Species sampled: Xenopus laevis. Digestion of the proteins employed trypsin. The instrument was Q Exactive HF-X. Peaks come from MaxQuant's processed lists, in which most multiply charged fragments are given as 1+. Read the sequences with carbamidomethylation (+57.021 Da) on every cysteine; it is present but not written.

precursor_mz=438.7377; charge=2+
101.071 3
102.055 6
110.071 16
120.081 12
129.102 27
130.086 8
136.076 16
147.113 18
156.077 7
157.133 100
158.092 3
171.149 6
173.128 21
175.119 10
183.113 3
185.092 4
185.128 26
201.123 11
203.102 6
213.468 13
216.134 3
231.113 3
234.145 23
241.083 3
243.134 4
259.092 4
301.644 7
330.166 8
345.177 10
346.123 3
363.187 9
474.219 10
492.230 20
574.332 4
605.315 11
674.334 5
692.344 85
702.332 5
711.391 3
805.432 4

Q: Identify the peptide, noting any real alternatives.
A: ALSIEESK
Reliability: 99%
Also possible: nothing close

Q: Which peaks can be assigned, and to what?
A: 102.055 -> imm E, 129.102 -> y1-18, 130.086 -> y1-17, 147.113 -> y1, 157.133 -> a2, 173.128 -> int. LS-28, 183.113 -> int. LS-18, 185.128 -> b2, 201.123 -> int. LS, 216.134 -> y2-18, 234.145 -> y2, 241.083 -> int. EE-18, 243.134 -> int. IE, 259.092 -> int. EE, 330.166 -> int. SIE, 345.177 -> y3-18, 346.123 -> int. EES, 363.187 -> y3, 474.219 -> y4-18, 492.230 -> y4, 605.315 -> y5, 674.334 -> y6-18, 692.344 -> y6, 805.432 -> y7

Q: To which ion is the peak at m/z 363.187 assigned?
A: mz=363.187; ion=y3; description=the last 3 residues (ESK), charge 1+

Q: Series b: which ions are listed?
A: b2.

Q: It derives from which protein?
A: Integrin beta-like protein 1 (itgbl1, Q5M9B3), residues 311 to 318; the same sequence is also encoded elsewhere (other genes: 1).